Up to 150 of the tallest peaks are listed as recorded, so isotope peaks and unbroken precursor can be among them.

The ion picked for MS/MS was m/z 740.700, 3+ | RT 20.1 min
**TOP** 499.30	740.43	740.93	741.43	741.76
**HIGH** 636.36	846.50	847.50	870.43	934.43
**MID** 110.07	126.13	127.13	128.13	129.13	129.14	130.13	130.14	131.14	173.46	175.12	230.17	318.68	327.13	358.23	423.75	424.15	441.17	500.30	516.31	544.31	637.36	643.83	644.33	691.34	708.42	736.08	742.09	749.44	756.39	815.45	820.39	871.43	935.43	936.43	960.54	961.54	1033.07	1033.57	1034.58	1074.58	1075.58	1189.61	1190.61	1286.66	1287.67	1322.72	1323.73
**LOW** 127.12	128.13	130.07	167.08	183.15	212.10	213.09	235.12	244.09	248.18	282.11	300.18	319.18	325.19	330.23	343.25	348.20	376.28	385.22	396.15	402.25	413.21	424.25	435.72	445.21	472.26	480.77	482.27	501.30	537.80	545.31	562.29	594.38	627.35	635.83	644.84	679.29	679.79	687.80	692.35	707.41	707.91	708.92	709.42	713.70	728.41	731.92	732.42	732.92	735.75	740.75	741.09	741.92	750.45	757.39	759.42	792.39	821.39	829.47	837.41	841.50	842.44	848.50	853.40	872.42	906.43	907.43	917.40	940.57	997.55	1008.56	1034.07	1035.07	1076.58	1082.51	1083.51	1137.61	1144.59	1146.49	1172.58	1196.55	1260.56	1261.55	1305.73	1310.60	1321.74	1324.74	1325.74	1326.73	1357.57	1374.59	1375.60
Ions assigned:
mz,ion
110.07,Imm-H
126.13,reporter
127.12,reporter
127.13,reporter
128.13,reporter
128.13,reporter
129.13,reporter
129.14,reporter
130.13,reporter
130.14,reporter
131.14,reporter
175.12,y1
212.10,int(NP)
213.09,int(PN[+0.9840])
230.17,cleaved tag
235.12,int(HP)
244.09,int(EN)
318.68,y5(2+)
319.18,y5(2+) isotope
325.19,int(NPI)
327.13,int(NPN[+0.9840])
330.23,a1
348.20,int(PIH)
358.23,b1
385.22,y3-17
402.25,y3
423.75,y7(2+)
424.25,y7(2+) isotope
441.17,int(NPN[+0.9840]N)
472.26,y8-17(2+)
480.77,y8(2+)
482.27,y4-17
499.30,y4
500.30,y4 isotope
501.30,y4 2nd isotope
516.31,a2
537.80,y9(2+)
544.31,b2
545.31,b2 isotope
627.35,b3-64
636.36,y5
637.36,y5 isotope
643.83,y11(2+)
644.33,y11(2+) isotope
644.84,y11(2+) 2nd isotope
691.34,b3
692.35,b3 isotope
732.42,y6-17
749.44,y6
750.45,y6 isotope
756.39,b4-64
757.39,b4-64 isotope
792.39,a4
820.39,b4
821.39,b4 isotope
829.47,y7-17
846.50,y7
847.50,y7 isotope
848.50,y7 2nd isotope
870.43,b5-64
871.43,b5-64 isotope
906.43,a5
907.43,a5 isotope
917.40,b5-17
934.43,b5
935.43,b5 isotope
936.43,b5 2nd isotope
960.54,y8
961.54,y8 isotope
1074.58,y9
1075.58,y9 isotope
1076.58,y9 2nd isotope
1082.51,b7-64
1083.51,b7-64 isotope
1172.58,y10-17
1189.61,y10
1190.61,y10 isotope
1196.55,b8-64
1260.56,b8
1261.55,b8 isotope
1286.66,y11
1287.67,y11 isotope
1310.60,b9-64
1357.57,b9-17
1374.59,b9
1375.60,b9 isotope
Ranking:
1. [+229.1629]-QWM[+15.9949]ENPN[+0.9840]NNPIHPNLR (0.99)
Molecular formula: C93[13C]4H147N28[15N]O29S
Theoretical neutral mass: 2219.0745 Da
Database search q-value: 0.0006
Organism: Homo sapiens
Observed mass: 2219.078 Da

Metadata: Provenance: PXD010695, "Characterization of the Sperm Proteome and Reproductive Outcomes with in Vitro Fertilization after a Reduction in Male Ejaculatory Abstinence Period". organism=Homo sapiens. Enzyme: trypsin. The instrument was Orbitrap Fusion, and the fragmentation method was HCD.